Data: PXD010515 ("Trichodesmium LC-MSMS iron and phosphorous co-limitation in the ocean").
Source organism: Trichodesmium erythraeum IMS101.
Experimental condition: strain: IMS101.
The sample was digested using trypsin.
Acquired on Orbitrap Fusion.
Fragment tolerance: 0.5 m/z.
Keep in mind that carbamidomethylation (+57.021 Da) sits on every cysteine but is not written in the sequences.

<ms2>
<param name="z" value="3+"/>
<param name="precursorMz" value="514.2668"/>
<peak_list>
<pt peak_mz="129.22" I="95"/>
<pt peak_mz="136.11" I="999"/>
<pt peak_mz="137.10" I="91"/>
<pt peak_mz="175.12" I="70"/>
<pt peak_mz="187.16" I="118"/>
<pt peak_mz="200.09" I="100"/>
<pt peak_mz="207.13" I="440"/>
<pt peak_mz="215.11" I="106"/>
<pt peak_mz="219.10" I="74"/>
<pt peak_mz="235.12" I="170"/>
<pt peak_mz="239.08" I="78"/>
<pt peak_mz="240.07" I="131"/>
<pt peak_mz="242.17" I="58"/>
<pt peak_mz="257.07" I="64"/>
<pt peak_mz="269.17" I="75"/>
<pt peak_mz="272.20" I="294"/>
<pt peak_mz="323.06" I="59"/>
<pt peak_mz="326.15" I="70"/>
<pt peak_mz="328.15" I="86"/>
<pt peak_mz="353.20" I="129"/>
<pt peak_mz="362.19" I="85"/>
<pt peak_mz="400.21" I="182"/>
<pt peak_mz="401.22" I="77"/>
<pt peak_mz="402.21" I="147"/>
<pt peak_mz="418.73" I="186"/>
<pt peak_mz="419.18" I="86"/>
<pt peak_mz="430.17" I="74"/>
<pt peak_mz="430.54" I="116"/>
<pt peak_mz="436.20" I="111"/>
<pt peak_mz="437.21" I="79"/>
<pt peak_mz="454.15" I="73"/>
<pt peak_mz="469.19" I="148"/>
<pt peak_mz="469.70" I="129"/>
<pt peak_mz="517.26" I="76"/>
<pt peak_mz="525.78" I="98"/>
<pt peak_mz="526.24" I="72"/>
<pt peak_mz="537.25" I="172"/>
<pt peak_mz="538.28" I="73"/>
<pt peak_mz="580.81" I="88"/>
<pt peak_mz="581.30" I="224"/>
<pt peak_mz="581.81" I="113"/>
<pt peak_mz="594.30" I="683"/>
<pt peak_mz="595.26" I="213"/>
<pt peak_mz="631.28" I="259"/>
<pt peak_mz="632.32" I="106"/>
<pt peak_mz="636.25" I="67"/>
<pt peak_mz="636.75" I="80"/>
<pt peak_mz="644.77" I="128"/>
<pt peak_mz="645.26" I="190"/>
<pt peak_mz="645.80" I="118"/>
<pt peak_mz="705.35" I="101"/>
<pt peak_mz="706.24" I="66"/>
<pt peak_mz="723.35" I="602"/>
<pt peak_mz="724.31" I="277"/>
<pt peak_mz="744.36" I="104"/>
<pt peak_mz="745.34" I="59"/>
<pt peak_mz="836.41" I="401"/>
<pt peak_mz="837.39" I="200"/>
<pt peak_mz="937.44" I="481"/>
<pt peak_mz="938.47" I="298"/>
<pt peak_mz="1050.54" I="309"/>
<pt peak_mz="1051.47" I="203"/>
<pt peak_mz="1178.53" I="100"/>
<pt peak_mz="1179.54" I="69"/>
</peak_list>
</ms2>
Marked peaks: 136.11: immonium Y | 175.12: y1 | 207.13: a2 | 235.12: b2 | 269.17: y4^2+ | 272.20: y2 | 353.20: b6^2+ or y6-18^2+ | 362.19: y6^2+ | 400.21: y3 | 418.73: y7^2+ | 469.19: y8^2+ | 525.78: y9^2+ | 537.25: y4 | 538.28: y4 iso1 | 580.81: y10-18^2+ | 594.30: y5 | 595.26: y5 iso1 | 705.35: b6 | 723.35: y6 | 724.31: y6 iso1 | 836.41: y7 | 837.39: y7 iso1 | 937.44: y8 | 938.47: y8 iso1 | 1050.54: y9 | 1051.47: y9 iso1 | 1178.53: y10 | 1179.54: y10 iso1
Possible sequences:
* YAQQLTLEGHQPR (99%)
Elemental formula: C67H105N21O21
Calculated monoisotopic mass: 1539.7794 Da
Precursor error: -0.5 ppm
Matched intensity: 66%
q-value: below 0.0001
Source protein: Glycoside hydrolase, family 57 (Tery_2345, Q112K9)
Position in protein: 59-71
Organism: Trichodesmium erythraeum
Precursor neutral mass: 1539.779 Da